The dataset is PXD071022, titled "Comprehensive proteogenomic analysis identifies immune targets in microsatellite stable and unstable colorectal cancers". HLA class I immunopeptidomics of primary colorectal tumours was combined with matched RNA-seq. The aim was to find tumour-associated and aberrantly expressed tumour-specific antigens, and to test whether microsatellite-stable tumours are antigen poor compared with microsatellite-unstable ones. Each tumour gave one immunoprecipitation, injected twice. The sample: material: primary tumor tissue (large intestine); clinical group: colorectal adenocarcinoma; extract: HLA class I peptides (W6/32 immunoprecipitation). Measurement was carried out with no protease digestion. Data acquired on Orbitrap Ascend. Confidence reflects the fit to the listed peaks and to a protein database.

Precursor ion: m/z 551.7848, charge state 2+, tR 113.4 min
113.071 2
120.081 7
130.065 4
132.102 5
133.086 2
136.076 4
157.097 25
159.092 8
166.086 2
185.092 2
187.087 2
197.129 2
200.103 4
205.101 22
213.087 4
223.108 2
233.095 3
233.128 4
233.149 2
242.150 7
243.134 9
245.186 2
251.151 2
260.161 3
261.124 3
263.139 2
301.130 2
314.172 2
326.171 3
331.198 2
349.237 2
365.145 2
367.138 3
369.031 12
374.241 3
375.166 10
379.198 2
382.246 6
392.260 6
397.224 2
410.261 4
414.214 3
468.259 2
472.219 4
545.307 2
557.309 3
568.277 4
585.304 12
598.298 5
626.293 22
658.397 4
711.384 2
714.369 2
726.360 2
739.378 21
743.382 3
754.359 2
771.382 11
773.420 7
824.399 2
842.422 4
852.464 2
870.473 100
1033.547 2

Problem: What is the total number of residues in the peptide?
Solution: It has 9 residues.

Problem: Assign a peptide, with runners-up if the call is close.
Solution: TMPDLYHLL
P(correct): 99%

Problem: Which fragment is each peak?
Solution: y1 = 132.102; Imm-Y = 136.076; a2 = 205.101; b2 = 233.095; y2 = 245.186; int. PDL = 326.171; y3 = 382.246; int. LYH = 414.214; y4 = 545.307; int. PDLYH = 626.293; y5 = 658.397; int. PDLYHL = 739.378; y6 = 773.420; y7-H2O = 852.464; y7 = 870.473
Another precursor seems to contribute: PYNPLWAQL (2+, m/z 551.29): y2 = 260.161; b2 = 261.124; y3 = 331.198; b3 = 375.166; b4 = 472.219; b5 = 585.304; b6 = 771.382; b7 = 842.422